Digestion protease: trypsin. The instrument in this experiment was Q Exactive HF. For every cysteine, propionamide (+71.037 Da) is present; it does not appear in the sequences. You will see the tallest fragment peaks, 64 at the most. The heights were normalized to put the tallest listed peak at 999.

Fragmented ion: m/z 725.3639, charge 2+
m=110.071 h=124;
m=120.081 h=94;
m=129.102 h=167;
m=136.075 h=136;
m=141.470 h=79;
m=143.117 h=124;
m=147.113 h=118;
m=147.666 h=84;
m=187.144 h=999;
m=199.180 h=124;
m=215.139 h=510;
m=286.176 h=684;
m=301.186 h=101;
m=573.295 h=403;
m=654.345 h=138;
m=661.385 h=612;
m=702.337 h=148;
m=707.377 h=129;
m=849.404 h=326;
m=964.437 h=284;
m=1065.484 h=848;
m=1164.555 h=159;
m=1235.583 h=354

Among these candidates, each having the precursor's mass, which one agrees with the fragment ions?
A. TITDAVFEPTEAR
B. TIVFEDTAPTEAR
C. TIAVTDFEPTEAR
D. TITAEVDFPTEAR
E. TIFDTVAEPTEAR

Best fit: C
Ion matches (b and y): 5 for A, 3 for B, 9 for C, 3 for D and 4 for E.

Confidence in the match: 99%
Matched peaks:
mz,ion
573.295,y5
702.337,y6
849.404,y7
964.437,y8
1065.484,y9
1164.555,y10
1235.583,y11
215.139,b2
286.176,b3
187.144,a2
120.081,immonium F